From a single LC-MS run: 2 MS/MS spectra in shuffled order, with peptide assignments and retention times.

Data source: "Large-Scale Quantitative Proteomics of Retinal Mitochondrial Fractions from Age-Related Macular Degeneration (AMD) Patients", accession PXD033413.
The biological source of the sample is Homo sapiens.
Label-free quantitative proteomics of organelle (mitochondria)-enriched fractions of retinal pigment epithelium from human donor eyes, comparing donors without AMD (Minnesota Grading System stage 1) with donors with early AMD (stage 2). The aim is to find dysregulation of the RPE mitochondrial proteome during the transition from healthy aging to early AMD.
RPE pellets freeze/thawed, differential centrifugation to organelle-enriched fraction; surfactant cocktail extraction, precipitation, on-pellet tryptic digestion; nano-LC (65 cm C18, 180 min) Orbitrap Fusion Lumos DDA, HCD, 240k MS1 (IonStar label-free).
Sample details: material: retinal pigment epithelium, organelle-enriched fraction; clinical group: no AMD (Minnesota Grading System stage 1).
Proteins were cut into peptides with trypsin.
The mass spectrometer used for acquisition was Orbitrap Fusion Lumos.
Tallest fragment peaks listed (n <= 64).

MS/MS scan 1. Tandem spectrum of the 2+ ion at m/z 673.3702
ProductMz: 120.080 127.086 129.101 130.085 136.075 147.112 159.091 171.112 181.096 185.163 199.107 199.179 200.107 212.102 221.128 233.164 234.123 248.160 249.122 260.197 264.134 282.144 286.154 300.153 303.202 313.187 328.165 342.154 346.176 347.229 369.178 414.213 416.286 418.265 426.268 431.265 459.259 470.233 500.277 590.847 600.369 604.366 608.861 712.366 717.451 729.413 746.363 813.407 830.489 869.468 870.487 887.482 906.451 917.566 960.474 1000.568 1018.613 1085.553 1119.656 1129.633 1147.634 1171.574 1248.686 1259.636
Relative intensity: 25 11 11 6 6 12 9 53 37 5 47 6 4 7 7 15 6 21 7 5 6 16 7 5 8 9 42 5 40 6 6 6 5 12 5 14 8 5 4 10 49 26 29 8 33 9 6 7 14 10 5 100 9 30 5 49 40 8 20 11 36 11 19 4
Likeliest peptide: PTFIGTEPSLGVK - firm
Identified fragments: 147.112 y1+, 303.202 y3+, 416.286 y4+, 600.369 y6+, 729.413 y7+, 887.482 y9+, 1000.568 y10+, 1147.634 y11+, 1248.686 y12+, 199.107 b2+, 346.176 b3+, 459.259 b4+, 746.363 b7+, 129.101 y1-H2O+, 130.085 y1-NH3+, 869.468 y9-H2O+, 1129.633 y11-H2O+, 181.096 b2-H2O+, 328.165 b3-H2O+, 171.112 a2+, 431.265 a4+, 221.128 int TF-CO, 249.122 int TF, 120.080 immonium F
Elution time: 76.5 minutes

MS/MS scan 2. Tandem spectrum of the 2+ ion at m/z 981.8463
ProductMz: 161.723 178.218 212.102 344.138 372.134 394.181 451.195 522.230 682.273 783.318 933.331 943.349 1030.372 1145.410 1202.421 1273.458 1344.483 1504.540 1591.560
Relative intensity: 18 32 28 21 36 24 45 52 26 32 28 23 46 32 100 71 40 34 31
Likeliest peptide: PNC(+57.02)SC(+57.02)AAGDSC(+57.02)TC(+57.02)AGSC(+57.02)K - firm
Identified fragments: 394.181 y3+, 451.195 y4+, 522.230 y5+, 682.273 y6+, 783.318 y7+, 943.349 y8+, 1030.372 y9+, 1145.410 y10+, 1202.421 y11+, 1273.458 y12+, 1344.483 y13+, 1504.540 y14+, 1591.560 y15+, 212.102 b2+, 372.134 b3+, 933.331 b9+, 344.138 a3+
Elution time: 20.6 minutes